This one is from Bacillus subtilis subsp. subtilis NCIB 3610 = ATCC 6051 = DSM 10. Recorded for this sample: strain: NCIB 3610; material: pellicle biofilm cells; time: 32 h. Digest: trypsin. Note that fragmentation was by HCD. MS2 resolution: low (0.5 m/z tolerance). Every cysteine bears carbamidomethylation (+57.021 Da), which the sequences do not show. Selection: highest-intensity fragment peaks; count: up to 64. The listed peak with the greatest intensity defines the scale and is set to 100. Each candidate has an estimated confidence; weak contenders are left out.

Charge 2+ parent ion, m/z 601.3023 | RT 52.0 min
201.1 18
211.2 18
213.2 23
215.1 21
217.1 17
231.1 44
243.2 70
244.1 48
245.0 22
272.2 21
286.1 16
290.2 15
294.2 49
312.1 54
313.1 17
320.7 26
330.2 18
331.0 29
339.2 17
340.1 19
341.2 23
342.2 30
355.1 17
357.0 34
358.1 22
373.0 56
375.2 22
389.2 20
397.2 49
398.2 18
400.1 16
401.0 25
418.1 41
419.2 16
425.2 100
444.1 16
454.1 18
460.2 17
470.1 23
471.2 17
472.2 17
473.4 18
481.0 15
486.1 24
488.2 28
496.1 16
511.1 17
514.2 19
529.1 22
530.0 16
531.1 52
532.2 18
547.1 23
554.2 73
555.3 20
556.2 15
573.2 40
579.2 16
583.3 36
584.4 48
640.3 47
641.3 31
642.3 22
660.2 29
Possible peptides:
  (pyro)-QTVLESSDQLV - 99%
PTMs: cyclisation to pyroglutamate on the N-terminus
Precursor mass error: +2.2 ppm
Cleavages seen: 4 of 10
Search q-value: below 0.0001
Protein match: N5-carboxyaminoimidazole ribonucleotide mutase (purE, P12044)
Protein's organism: Bacillus subtilis
Measured neutral mass: 1200.590 Da
Order not fixed by the main ion series: Q1-V3, S6-Q9, L10-V11
Peak annotations:
425.2: b4
554.2: b5
312.1: b3
294.2: b3-18
397.2: a4
231.1: y2
342.2: y3-17
341.2: y3-18
213.2: y2-18 or b2
555.3: b5 iso1